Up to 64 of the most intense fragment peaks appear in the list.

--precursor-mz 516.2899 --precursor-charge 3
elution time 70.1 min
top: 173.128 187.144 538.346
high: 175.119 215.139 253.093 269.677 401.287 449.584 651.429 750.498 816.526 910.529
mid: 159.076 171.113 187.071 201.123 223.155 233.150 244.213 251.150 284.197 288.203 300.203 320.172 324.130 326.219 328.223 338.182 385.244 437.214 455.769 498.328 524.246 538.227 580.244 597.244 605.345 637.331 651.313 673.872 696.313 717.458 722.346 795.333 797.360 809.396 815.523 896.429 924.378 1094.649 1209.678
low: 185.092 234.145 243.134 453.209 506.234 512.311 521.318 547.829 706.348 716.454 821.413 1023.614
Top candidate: SLHDALC(+57.02)VLHIIR
Confidence in the match: 99%
Modifications: carbamidomethylation on C7 | Calculated monoisotopic mass: 1545.8450 Da | Error: +1.9 ppm | Share of listed intensity explained: 61% | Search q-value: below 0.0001 | Protein: CCT-beta (EHI_103270, C4LVH2) | Location: 390-402 | Taxon: Entamoeba histolytica | Order not fixed by the main ion series: S1-L2
Ion assignments: 159.076 internal DA-CO; 173.128 a2; 175.119 y1; 187.071 internal DA; 201.123 b2; 223.155 internal LH-CO; 251.150 internal LH; 253.093 internal HD; 269.677 y4++; 288.203 y2; 320.172 b3-H2O; 324.130 internal HDA; 326.219 y5++; 338.182 b3; 401.287 y3; 437.214 internal LHDA; 449.584 y11+++; 453.209 b4; 455.769 y7++; 506.234 b5-H2O; 512.311 y8++; 521.318 y4-NH3; 524.246 b5; 538.346 y4; 547.829 y9++; 605.345 y10++; 637.331 b6; 651.429 y5; 673.872 y11++; 750.498 y6; 797.360 b7; 896.429 b8; 910.529 y7; 1023.614 y8; 1094.649 y9; 1209.678 y10

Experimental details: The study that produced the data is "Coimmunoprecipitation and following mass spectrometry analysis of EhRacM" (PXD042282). Sample organism: Entamoeba histolytica HM-1:IMSS. Proteins were subjected to digestion with trypsin. The spectra were recorded on Orbitrap Fusion Lumos.